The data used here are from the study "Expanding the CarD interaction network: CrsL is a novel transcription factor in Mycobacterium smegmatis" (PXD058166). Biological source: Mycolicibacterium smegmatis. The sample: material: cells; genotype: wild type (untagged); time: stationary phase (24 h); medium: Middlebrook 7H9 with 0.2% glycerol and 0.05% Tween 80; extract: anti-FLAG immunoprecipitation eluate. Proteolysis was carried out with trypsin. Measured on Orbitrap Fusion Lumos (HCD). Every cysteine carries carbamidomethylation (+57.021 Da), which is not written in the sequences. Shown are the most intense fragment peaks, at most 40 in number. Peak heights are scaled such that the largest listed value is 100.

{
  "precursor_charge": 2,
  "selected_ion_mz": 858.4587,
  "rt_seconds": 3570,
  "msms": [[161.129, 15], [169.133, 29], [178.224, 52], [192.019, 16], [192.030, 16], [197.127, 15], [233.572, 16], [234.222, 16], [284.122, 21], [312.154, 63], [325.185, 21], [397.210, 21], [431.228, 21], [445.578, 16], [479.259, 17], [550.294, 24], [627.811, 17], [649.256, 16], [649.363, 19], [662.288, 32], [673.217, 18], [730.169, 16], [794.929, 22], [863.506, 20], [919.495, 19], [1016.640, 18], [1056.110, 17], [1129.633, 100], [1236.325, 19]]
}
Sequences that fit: {"GAPVDFPLNGVVAGFQK": "90%"}
Modified residues: none
Precursor mass error: -0.8 ppm
Matched intensity: 37%
Cleavages seen: 6 of 16
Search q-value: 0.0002
What each peak is:
y4+ 479.259
y5+ 550.294
y6+ 649.363
y9+ 919.495
y11+ 1129.633
b4+ 325.185
int. PVD 312.154